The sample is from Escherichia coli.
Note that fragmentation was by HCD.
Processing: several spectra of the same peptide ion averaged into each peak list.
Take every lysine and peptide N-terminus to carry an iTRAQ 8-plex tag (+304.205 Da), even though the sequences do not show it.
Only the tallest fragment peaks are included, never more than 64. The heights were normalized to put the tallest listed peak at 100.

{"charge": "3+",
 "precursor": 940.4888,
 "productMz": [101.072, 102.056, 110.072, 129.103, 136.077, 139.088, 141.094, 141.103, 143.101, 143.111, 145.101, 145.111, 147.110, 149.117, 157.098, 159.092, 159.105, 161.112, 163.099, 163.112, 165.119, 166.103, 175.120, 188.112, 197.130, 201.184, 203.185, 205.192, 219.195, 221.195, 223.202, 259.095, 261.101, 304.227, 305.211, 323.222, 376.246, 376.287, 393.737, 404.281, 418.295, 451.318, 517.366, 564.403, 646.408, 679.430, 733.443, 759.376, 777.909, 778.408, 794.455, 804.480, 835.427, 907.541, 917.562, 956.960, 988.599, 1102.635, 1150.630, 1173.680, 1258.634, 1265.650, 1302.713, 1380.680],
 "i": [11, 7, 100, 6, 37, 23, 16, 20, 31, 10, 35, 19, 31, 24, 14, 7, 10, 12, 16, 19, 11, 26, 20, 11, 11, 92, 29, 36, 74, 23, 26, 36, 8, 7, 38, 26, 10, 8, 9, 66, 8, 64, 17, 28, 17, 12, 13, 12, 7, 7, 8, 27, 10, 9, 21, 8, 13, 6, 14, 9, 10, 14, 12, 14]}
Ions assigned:
- y1 +K, 451.318
- y2 +L, 564.403
- y3 +D, 679.430
- y4 +D, 794.455
- y5 +I, 907.541
- y8 +GAD, 1150.630
- y9 +D, 1265.650
- y10 +N(deam), 1380.680
- y11^2 +H, 759.376
- b1 +V, 404.281
- b2 +L, 517.366
- b3 +E, 646.408
- b4 +S, 733.443
- b5 +A, 804.480
- b6 +I, 917.562
- b7 +A, 988.599
- b8 +N, 1102.635
- b9 +A, 1173.680
- b10 +E, 1302.713
- b12^2 +HN(deam), 777.909
- b13^2 +D, 835.427
- b16^2 +GAD, 956.960
- a1, 376.287
- imm. E, 102.056
- imm. H, 110.072
- cleaved tag, 305.211
- b12^2 M+1, 778.408
Putative peptide: VLESAIANAEHN(deam)DGADIDDLK
Match confidence: 99%
Other candidates: none found
PTMs: deamidation on N12
Chemical formula: C106[13C]14H195N31[15N]2O44
Bond coverage: 18 of 20
Order not fixed by the main ion series: G14-D16